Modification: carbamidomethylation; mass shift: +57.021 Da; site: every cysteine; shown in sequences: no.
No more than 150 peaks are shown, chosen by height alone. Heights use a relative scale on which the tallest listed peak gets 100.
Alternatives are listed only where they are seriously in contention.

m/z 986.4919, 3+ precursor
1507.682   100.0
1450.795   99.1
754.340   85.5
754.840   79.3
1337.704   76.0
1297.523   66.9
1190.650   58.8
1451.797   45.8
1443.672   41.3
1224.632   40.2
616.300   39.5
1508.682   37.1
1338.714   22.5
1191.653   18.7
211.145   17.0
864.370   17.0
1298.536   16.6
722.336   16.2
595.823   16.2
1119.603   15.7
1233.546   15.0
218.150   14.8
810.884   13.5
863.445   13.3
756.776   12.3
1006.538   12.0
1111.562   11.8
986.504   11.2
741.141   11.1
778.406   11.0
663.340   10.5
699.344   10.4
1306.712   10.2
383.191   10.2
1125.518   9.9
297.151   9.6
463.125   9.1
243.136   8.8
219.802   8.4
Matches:
#1 LIGELN[Deamidated]HIDLAFLPIGDNFTM[Oxidation]GPEDAK [80%]
#2 another sequence or form [20%]
Measured neutral mass: 2956.454 Da
Peak labels: 1507.682 is y14+ | 1450.795 is b13+ | 754.340 is y14++ | 754.840 is y14++ 13C | 1337.704 is b12+ | 1297.523 is y12+ | 1190.650 is b11+ | 1451.797 is b13+ 13C | 1443.672 is y14-CH4SO+ | 616.300 is y6+ | 1508.682 is y14+ 13C | 1338.714 is b12+ 13C | 1191.653 is b11+ 13C | 211.145 is internal LP | 864.370 is y8+ | 1298.536 is y12+ 13C | 722.336 is y14-CH4SO++ | 595.823 is b11++ | 1119.603 is b10+ | 1233.546 is y12-CH4SO+ | 218.150 is y2+ | 810.884 is y15++ | 1006.538 is b9+ | 778.406 is b7+ | 383.191 is internal PIGD | 243.136 is internal EL

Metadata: Species in the dataset: Escherichia coli and Bacillus subtilis subsp. subtilis 6051-HGW. Cell pellets lysed in SDS/DTT buffer at 95 °C, FASP tryptic digestion; 400-800 ng peptides on C18 precolumn and 50 cm PepMap C18 column, 140 min gradient, Q Exactive Plus, MS1 resolution 70,000, data-dependent MS/MS. Recorded for this sample: strain: ATCC 6051; material: cells; medium: Bacillus minimal medium with glucose; treatment: glucose-2-13C labeling; dose: 0% 13C2 glucose (natural abundance). Enzyme: trypsin. MS/MS on Q Exactive Plus, fragmentation by HCD.